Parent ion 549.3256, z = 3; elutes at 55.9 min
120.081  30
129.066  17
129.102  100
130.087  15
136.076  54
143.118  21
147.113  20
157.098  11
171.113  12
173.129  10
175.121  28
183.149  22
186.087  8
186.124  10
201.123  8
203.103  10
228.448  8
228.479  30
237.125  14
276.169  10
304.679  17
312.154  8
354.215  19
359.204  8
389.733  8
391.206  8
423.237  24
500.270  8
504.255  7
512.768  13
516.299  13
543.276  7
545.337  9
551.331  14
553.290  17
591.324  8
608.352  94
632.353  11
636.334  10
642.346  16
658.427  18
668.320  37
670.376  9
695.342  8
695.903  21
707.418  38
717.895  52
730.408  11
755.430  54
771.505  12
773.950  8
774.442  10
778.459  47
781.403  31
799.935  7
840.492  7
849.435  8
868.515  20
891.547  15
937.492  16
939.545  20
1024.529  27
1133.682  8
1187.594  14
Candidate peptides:
1. VGVKEELLAVGKFTR	99%
Modifications: none
Formula: C75H128N20O21
Calculated monoisotopic mass: 1644.9563 Da
Precursor mass error: -0.8 ppm
Share of listed intensity explained: 53%
Bond coverage: 13 of 14
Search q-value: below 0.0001
Source protein: Proliferation marker protein Ki-67 (MKI67, P46013)
Taxon: Homo sapiens
Observed mass: 1644.955 Da
Order not fixed by the main ion series: K4-E5
Ions assigned:
  120.081 imm F
  129.102 a2+
  143.118 internal AV-CO
  157.098 b2+
  171.113 internal AV
  175.121 y1+
  186.124 internal GK
  276.169 y2+
  304.679 y5++
  354.215 y6++
  389.733 y7++
  423.237 y3+
  500.270 internal KEEL
  551.331 y4+
  591.324 y5-NH3+
  608.352 y5+
  642.346 b6+
  695.903 y12++
  707.418 y6+
  755.430 b7+
  773.950 y14++
  778.459 y7+
  868.515 b8+
  891.547 y8+
  939.545 b9+
  1133.682 y10+
Looks chimeric with: AGQTTYSGVIDCFRK (3+), giving b2+ 129.066, y1+ 147.113, y4+ 553.290, y5+ 668.320, y6+ 781.403, y8+ 937.492, y9+ 1024.529, y10+ 1187.594

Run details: The sample analysed here came from Homo sapiens. Protein cleavage by trypsin. Mass spectrometer: Orbitrap Exploris 480. Fragmentation method: HCD.